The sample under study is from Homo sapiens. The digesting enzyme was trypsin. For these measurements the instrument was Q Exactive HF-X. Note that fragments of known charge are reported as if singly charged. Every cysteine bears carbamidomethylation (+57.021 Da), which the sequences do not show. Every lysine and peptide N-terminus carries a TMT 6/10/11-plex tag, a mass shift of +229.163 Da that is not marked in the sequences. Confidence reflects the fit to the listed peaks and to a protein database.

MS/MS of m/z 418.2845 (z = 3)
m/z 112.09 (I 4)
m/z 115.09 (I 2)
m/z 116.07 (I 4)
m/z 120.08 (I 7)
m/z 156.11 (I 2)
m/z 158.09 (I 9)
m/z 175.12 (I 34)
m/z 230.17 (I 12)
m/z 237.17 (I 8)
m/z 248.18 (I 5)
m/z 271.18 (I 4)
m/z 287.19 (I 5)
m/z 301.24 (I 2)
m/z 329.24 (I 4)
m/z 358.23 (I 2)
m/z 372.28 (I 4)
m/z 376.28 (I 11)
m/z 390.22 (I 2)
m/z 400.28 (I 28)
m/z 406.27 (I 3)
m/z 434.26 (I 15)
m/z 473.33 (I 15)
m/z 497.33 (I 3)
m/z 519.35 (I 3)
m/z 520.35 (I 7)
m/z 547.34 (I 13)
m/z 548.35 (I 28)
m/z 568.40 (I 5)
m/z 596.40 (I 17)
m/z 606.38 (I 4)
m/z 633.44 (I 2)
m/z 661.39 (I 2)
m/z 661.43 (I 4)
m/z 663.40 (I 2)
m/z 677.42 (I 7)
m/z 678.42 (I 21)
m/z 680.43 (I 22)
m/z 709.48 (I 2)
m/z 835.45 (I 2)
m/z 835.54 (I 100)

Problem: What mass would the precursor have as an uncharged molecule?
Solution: With 1.00728 as the proton mass, (m/z − 1.00728) × 3 = 1251.832 Da.

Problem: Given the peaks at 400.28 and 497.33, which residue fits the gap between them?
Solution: Subtraction gives 97.05, which matches the residue mass of proline (P) (97.05).

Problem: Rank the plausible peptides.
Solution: VAPVIAPK
Probability: 0.99
Other candidates: none in contention

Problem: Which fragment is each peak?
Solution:
- y1, 376.28
- y2, 473.33
- y2²⁺, 237.17
- b1, 329.24
- b2, 400.28
- b3, 497.33
- b4, 596.40
- b5, 709.48
- a1, 301.24
- a2, 372.28
- a4, 568.40
- whole tag, 230.17

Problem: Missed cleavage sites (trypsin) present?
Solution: Zero missed sites.

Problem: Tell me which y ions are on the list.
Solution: y1 and y2.

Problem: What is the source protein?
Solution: Msx2-interacting protein (SPEN, Q96T58), residues 2610 to 2617.